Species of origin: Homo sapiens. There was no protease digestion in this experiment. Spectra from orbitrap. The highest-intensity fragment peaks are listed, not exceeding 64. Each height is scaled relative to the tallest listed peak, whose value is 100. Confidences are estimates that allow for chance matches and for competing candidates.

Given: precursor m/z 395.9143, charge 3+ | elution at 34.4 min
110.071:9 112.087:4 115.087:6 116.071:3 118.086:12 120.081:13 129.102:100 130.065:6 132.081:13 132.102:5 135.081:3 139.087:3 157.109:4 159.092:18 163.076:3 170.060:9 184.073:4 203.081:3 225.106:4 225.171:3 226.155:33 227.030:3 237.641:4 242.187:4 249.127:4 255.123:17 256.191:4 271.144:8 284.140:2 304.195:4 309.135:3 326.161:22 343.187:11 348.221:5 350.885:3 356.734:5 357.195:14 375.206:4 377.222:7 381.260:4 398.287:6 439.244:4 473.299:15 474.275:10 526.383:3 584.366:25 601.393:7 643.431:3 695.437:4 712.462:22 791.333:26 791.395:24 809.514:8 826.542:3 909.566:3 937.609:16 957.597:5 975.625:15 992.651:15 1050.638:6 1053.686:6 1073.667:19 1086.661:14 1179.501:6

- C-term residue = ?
  The residue is valine (V).

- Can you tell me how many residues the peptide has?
  9 residues in total.

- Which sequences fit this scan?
  WRLKKPKMV
Estimated probability: 0.99

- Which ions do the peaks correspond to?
  b(4) (584.366), b(5) (712.462), b(2)-NH3 (326.161), imm. W (159.092), b(7) (937.609), internal PKM (357.195), y(1) (118.086), b(2) (343.187), y(4) (474.275), b(6) (809.514), y(3) (377.222), internal RLK (398.287), b(8)-H2O (1050.638), b(5)-NH3²⁺ (348.221), b(5)²⁺ (356.734), b(5)-NH3 (695.437), y(2) (249.127), y(4)²⁺ (237.641), imm. R-NH3 (112.087), b(3)-NH3 (439.244), internal RLKK (526.383)